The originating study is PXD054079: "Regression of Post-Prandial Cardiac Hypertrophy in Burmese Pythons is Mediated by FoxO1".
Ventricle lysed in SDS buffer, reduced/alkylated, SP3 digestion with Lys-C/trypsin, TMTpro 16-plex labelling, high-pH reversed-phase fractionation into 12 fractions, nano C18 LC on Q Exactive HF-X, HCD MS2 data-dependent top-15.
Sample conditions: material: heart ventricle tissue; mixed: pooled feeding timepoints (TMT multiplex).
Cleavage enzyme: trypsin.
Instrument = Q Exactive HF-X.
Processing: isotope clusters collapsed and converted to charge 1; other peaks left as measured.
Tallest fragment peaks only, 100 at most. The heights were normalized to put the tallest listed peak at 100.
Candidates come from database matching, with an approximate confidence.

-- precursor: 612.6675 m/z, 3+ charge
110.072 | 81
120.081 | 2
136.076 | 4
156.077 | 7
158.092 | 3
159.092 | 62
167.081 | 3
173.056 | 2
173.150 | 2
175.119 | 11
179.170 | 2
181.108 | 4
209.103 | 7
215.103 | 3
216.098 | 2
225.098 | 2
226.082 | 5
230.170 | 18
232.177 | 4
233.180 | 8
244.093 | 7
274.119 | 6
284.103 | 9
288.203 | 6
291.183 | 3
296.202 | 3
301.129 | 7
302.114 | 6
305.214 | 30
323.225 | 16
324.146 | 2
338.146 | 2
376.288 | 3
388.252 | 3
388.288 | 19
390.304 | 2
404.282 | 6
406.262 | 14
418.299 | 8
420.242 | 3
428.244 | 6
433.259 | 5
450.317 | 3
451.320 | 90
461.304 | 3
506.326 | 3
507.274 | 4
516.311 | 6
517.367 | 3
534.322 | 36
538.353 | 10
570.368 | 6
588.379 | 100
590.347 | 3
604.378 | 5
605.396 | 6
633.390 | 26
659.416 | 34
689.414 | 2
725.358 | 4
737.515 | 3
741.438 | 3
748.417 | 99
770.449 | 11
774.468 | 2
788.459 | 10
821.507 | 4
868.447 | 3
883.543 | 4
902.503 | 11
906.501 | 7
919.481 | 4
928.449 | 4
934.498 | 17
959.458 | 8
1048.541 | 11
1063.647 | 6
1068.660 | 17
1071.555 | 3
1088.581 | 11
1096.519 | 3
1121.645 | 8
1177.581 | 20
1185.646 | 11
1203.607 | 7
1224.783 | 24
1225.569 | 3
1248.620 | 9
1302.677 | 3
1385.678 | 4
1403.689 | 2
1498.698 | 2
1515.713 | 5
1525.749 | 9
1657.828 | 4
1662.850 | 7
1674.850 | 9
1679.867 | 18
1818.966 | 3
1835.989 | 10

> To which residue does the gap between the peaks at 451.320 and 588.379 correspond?
Here the gap is 137.059, a match for histidine (H) with its residue mass of 137.059.

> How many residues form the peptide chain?
Residue count: 10.

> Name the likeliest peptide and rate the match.
[TMTpro]-TQVDWNEAHK[TMTpro]
Certainty: secure

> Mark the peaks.
y1 = 451.32, y2 = 588.38, y3 = 659.42, y4 = 788.46, y5 = 902.50, y6 = 1088.58, y7 = 1203.61, y8 = 1302.68, b1 = 406.26, b2 = 534.32, b3 = 633.39, b4 = 748.42, b5 = 934.50, b6 = 1048.54, b7 = 1177.58, b8 = 1248.62, b9 = 1385.68, y2-H2O = 570.37, y4-H2O = 770.45, y6-NH3 = 1071.56, b2-H2O = 516.31, a2 = 506.33, a3 = 605.40, a5 = 906.50, p = 1835.99, internal AH-CO = 181.11, internal AH = 209.10, internal VD = 215.10, internal NE-CO = 216.10, internal NE-H2O = 226.08, internal NE = 244.09, internal DW-CO = 274.12, internal WN = 301.13, internal DW = 302.11, internal EAH = 338.15, imm(H) = 110.07, imm(W) = 159.09, whole tag = 305.21

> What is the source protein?
Alpha-mannosidase 2C1 (MAN2C1, A0A9F2WJK7), residues 806 to 815.

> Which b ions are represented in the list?
b1, b2, b3, b4, b5, b6, b7, b8 and b9.